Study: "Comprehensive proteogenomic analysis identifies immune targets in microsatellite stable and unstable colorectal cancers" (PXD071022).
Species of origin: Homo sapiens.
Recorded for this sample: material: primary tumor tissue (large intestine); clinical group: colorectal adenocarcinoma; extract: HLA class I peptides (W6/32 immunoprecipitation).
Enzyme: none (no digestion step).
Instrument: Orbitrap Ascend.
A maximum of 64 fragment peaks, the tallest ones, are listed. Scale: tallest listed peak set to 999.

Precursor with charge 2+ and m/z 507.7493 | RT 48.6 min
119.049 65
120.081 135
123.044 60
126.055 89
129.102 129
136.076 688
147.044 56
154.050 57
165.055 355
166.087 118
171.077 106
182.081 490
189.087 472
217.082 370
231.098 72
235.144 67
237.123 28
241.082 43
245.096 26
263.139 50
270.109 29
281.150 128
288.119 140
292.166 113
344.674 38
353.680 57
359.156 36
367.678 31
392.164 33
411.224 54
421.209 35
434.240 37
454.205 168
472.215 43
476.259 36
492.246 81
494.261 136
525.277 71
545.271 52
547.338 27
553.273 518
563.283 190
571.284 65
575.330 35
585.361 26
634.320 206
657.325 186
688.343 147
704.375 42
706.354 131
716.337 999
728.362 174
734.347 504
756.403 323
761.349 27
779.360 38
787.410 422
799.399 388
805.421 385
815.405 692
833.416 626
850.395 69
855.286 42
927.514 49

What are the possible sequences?
1. EEGRVYVY - confident

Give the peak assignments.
{"182.081": "y1", "281.150": "y2", "756.403": "y6", "472.215": "b4", "571.284": "b5", "734.347": "b6", "367.678": "b6++", "833.416": "b7", "263.139": "y2-H2O", "241.082": "b2-H2O", "454.205": "b4-H2O", "553.273": "b5-H2O", "716.337": "b6-H2O", "815.405": "b7-H2O", "231.098": "a2", "288.119": "a3", "706.354": "a6", "805.421": "a7", "476.259": "internal GRVY", "136.076": "Imm-Y"}
Probable second peptide in the scan: SEAAYKEAF/2 at m/z 508.24, with y1 166.087, b2 217.082, y2 237.123, b4 359.156, y4 494.261, y5 657.325, y6 728.362, b7 779.360, y7 799.399, b8 850.395